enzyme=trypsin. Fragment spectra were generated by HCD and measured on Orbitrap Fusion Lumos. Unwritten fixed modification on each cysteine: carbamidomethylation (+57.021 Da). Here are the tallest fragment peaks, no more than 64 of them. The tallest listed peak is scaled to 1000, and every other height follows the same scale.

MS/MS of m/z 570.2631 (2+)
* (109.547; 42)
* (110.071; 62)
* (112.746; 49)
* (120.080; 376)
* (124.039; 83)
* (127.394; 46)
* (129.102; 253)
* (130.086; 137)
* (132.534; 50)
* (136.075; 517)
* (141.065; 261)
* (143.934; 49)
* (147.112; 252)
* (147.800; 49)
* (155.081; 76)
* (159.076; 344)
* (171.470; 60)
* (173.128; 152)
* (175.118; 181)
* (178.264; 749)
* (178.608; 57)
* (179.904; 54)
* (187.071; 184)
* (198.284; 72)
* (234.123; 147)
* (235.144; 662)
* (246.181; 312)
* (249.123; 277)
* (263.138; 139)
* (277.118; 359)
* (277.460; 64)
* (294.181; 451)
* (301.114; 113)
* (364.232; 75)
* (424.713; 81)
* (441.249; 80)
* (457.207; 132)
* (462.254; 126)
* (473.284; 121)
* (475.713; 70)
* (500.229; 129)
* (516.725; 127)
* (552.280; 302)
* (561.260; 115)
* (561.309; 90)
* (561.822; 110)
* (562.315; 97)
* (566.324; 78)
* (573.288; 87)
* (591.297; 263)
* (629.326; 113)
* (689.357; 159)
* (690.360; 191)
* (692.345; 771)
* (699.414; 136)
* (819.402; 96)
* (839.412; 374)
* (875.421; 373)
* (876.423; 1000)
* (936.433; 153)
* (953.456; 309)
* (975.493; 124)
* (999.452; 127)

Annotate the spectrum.
| m/z | ion |
|---|---|
| 120.080 | Imm-F |
| 129.102 | y1-H2O+ |
| 130.086 | y1-NH3+ |
| 147.112 | y1+ |
| 159.076 | a2+ |
| 187.071 | b2+ |
| 246.181 | y2+ |
| 301.114 | b3+ |
| 462.254 | y4+ |
| 561.260 | precursor-H2O++ |
| 573.288 | y5-H2O+ |
| 591.297 | y5+ |
| 692.345 | y6+ |
| 839.412 | y7+ |
| 936.433 | y8-NH3+ |
| 953.456 | y8+ |

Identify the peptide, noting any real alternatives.
* GENFTETDVK - high, 99%

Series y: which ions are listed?
y1, y2, y4, y5, y6, y7 and y8.

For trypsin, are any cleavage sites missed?
No missed cleavages.

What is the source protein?
Major prion protein (PRNP, A0A096MLU4, Papio anubis), residues 171 to 180.

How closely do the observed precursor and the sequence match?
Referenced to the computed m/z of 570.2644, the error is -2.3 ppm.